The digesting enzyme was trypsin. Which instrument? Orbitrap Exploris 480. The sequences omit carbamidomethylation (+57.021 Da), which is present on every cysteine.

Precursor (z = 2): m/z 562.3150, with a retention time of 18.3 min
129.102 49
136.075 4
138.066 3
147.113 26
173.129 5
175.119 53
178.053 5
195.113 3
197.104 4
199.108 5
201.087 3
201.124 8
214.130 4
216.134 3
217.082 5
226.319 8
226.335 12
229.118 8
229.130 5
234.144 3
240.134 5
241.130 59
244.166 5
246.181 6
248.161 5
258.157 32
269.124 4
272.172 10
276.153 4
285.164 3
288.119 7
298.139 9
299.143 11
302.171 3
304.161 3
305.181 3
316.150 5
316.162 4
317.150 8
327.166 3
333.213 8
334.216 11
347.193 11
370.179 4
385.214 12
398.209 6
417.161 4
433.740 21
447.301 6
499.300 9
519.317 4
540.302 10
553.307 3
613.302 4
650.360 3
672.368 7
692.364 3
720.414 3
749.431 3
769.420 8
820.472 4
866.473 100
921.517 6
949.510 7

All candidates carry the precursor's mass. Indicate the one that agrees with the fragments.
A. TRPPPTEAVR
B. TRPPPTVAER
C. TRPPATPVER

B.

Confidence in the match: almost certain, 99%
Interpreted peaks: y1+ (175.119), y2+ (304.161), y6+ (672.368), y7+ (769.420), y7++ (385.214), y8+ (866.473), y8++ (433.740), b2+ (258.157), b6+ (650.360), b7+ (749.431), b8+ (820.472), b9+ (949.510), b2-NH3+ (241.130), a9+ (921.517), parent-H2O++ (553.307), internal TV-CO (173.129), internal PP (195.113), internal PT (199.108), internal AE (201.087), internal TV (201.124)